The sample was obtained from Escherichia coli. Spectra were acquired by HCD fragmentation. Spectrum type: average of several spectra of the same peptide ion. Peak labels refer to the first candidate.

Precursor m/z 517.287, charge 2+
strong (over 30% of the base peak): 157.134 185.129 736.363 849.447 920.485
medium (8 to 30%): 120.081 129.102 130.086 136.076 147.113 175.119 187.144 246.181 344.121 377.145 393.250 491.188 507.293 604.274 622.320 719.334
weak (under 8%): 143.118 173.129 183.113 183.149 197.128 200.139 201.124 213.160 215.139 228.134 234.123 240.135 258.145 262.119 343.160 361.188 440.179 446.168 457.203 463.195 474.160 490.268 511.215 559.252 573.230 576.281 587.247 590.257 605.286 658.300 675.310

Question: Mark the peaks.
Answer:
y1 +K 147.113
y2 +V 246.181
y3 +F 393.250
y4 +N 507.293
y5 +D 622.320
y6 +N 736.363
y7 +L 849.447
y8 +A 920.485
b2 +IA 185.129
y1-H2O 129.102
y1-NH3 130.086
y4-NH3 490.268
y6-NH3 719.334
a2 157.134
internal-LN-CO 200.139
internal-LN 228.134
internal-NF-CO 234.123
internal-NF 262.119
internal-LND 343.160
internal-NDN 344.121
internal-NFV 361.188
internal-DNF 377.145
internal-LNDN 457.203
internal-NDNF 491.188
imm F 120.081

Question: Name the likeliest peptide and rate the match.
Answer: IALNDNFVK (0.99)

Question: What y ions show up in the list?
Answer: y1, y2, y3, y4, y5, y6, y7 and y8.

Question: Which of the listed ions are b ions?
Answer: b2.